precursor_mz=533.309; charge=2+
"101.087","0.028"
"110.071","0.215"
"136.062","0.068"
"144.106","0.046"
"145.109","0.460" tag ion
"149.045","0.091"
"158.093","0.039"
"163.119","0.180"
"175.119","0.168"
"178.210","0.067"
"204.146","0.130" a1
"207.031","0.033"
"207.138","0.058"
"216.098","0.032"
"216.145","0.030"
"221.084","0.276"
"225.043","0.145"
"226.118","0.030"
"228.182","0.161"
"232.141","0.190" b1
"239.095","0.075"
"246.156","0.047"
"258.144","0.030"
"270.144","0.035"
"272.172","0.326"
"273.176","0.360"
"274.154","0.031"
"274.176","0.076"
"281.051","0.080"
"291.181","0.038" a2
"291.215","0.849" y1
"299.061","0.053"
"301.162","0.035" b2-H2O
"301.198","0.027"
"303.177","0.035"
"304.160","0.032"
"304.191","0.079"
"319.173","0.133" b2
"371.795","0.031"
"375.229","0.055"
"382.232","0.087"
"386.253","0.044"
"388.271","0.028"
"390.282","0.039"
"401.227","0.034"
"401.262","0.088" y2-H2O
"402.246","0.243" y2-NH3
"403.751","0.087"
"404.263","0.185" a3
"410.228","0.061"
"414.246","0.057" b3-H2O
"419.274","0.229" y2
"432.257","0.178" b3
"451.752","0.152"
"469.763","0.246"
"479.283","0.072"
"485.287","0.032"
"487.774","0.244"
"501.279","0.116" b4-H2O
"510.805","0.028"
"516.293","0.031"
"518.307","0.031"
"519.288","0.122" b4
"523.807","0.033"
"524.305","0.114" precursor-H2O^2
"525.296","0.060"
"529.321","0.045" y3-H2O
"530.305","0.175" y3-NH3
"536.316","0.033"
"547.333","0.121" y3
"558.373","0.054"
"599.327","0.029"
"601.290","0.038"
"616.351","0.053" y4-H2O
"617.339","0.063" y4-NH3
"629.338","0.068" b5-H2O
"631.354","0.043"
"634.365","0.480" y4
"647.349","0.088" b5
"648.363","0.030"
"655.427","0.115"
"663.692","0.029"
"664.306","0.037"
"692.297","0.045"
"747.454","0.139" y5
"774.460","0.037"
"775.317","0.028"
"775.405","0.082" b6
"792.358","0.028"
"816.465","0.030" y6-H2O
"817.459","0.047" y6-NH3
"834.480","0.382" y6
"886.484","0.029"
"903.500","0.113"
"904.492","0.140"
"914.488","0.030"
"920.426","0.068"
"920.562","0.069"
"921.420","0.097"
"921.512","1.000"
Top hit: (+144.10)-SSLSQQK(+144.10) (confidence 0.99)
PTMs: an iTRAQ 4-plex tag on the N-terminus and an iTRAQ 4-plex tag on K7
Formula: C39[13C]6H80N12[15N]2O15
Intensity explained: 43%
Cleavages seen: 6 of 6
Protein: Leucine rich repeat containing 37A (Lrrc37a, B1AWG4)
Position in protein: 762-768
Protein's organism: Mus musculus
Measured neutral mass: 1064.603 Da
Stretches of unproven order: none

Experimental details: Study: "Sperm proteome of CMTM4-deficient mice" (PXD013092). The biological material was derived from Mus musculus. Sample conditions: material: sperm; itraq mix: Cmtm4 knockout and wild type. Cleavage enzyme: trypsin. Run on Q Exactive.